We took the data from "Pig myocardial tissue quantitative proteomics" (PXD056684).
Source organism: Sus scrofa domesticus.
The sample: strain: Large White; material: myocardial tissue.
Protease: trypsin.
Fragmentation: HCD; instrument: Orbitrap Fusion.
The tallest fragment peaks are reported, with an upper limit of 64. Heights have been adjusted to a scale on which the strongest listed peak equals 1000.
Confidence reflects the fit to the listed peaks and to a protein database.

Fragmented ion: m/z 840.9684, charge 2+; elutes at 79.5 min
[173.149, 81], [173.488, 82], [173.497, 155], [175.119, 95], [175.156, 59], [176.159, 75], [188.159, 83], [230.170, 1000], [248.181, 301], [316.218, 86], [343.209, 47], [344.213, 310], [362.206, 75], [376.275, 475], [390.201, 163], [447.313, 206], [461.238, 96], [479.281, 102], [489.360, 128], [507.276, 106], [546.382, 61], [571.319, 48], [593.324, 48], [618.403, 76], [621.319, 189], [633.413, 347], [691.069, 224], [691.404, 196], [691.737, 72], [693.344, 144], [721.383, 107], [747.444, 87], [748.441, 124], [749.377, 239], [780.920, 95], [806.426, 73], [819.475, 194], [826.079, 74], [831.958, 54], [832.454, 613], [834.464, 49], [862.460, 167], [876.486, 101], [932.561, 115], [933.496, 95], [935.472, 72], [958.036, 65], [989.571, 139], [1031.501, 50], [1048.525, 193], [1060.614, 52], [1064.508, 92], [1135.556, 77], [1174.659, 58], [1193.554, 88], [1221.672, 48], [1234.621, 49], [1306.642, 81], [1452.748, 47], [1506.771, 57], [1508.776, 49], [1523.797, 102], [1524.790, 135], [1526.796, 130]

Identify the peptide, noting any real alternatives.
{"(tmt)-NYNQLADSVAK(tmt)": 0.99}

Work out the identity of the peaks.
mz,ion
376.275,y(1)
447.313,y(2)
546.382,y(3)
633.413,y(4)
748.441,y(5)
819.475,y(6)
932.561,y(7)
1060.614,y(8)
1174.659,y(9)
344.213,b(1)
507.276,b(2)
621.319,b(3)
749.377,b(4)
862.460,b(5)
933.496,b(6)
1048.525,b(7)
1135.556,b(8)
1234.621,b(9)
1031.501,b(7)-NH3
316.218,a(1)
479.281,a(2)
593.324,a(3)
721.383,a(4)
834.464,a(5)
831.958,precursor-H2O 2+
832.454,precursor-NH3 2+
230.170,whole tag

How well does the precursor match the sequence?
The m/z should be 840.9697 in theory, so the error is -1.5 ppm.

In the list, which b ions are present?
b1, b2, b3, b4, b5, b6, b7, b8 and b9.

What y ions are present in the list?
y1, y2, y3, y4, y5, y6, y7, y8 and y9.